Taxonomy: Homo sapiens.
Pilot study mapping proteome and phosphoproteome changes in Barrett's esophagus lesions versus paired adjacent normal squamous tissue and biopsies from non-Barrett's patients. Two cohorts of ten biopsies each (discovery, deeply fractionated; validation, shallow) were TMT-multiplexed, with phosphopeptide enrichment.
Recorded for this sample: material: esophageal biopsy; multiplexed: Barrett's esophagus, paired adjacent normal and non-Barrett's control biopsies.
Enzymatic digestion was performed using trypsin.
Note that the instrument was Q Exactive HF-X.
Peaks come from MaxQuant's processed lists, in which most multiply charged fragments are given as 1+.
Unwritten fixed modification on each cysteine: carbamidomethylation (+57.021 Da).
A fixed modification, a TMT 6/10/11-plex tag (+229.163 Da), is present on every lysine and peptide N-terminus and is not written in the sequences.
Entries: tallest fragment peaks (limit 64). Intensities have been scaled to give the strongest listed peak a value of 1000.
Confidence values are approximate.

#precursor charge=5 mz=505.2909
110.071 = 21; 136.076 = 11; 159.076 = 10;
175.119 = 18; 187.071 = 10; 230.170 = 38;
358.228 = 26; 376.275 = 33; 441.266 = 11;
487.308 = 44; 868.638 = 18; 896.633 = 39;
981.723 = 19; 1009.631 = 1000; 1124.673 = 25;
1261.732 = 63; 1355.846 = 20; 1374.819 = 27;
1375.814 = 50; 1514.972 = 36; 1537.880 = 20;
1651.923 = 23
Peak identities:
175.119 → y1
1124.673 → y7
1261.732 → y8
1374.819 → y9
1537.880 → y10
1651.923 → y11
358.228 → b1
441.266 → b2-H2O
159.076 → int(DA-CO)
187.071 → int(DA)
110.071 → imm H
136.076 → imm Y
230.170 → cleaved tag
Top candidate: QTLDALNYLHDNKIIHR
Probability correct: 0.99
Elemental formula: C107[13C]8H186N30[15N]2O31
Theoretical neutral mass: 2521.4171 Da
Error: +0.4 ppm
Share of listed intensity explained: 19%
Taxon: Homo sapiens
Neutral mass: 2521.418 Da
Stretches of unproven order: T2-L6, D11-H16